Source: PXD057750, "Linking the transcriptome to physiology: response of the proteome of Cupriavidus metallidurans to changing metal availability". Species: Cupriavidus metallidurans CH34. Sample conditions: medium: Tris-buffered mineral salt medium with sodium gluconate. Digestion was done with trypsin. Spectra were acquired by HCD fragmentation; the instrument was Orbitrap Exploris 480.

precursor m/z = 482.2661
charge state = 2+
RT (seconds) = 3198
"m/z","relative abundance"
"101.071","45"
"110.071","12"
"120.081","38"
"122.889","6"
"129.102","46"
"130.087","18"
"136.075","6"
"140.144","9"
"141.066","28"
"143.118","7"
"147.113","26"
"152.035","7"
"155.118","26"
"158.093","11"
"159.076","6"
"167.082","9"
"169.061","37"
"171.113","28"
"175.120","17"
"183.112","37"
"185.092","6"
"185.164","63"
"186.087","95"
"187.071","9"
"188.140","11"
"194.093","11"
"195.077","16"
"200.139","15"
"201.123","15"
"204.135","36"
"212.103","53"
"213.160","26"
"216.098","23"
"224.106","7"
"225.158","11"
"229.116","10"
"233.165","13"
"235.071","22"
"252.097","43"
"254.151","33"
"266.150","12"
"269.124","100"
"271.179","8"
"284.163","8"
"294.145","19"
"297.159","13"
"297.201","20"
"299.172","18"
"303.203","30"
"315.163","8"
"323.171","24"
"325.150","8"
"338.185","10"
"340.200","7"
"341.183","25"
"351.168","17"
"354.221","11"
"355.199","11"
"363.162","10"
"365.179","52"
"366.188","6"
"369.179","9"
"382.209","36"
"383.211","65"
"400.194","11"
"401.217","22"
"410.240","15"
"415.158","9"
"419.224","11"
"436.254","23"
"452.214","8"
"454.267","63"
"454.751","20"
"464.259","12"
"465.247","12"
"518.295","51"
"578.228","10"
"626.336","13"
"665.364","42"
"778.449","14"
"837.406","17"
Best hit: ANLFSQVGK, 99%
Modifications: none
Chemical formula: C43H70N12O13
Theoretical neutral mass: 962.5185 Da
Error: -0.9 ppm
Backbone bonds with an ion: 6 of 8
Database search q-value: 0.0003
From protein: catalase (katA, Q1LBL8)
Protein positions: 74-82
Observed mass: 962.518 Da
Peaks accounted for: immonium Q 101.07 | immonium F 120.08 | y1-H2O 129.10 | y1-NH3 130.09 | y1 147.11 | a2 158.09 | b2-NH3 169.06 | b2 186.09 | y2 204.14 | a3 271.18 | b3 299.17 | y3 303.20 | y5 518.30 | y6 665.36 | y7 778.45